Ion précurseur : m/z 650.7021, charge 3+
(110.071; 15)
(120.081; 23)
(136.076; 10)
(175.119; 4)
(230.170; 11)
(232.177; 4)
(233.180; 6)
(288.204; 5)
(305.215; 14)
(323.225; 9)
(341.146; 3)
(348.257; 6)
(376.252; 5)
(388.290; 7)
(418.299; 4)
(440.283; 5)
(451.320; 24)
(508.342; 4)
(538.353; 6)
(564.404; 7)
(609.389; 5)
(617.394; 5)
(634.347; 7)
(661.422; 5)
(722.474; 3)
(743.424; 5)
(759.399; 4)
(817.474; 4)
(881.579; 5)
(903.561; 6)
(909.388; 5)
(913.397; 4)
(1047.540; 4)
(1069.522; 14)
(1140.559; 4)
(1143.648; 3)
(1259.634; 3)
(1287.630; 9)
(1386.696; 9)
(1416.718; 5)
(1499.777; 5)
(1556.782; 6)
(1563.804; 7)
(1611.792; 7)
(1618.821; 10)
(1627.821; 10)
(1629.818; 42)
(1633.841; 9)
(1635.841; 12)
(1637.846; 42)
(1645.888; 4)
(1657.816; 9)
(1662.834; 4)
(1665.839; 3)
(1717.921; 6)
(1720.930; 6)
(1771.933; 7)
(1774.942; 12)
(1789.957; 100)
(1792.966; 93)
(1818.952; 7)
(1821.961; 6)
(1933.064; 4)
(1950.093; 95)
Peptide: [TMTpro]-AGALNSNDAFVLK[TMTpro] and a sodium ion in place of a proton (+21.982 Da), position not fixed by the fragments
Confidence: 0.40
Close rivals: something unlisted (0.60)
Precursor neutral mass: 1949.084 Da
Labelled peaks: 120.08 F immonium, 305.22 intact tag, 348.26 a(1), 376.25 b(1), 451.32 y(1), 564.40 y(2), 617.39 b(4), 881.58 y(5), 1069.52 b(8), 1140.56 b(9), 1259.63 a(10), 1287.63 b(10), 1386.70 b(11), 1499.78 b(12), 1950.09 p

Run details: Sample: Rattus norvegicus. The sample: material: hippocampus; time: aged (70 weeks old at start); tmt mix: ethanol gavage and water gavage rats; fraction: 7. Peptides were produced with trypsin as the protease. Instrument | Q Exactive HF.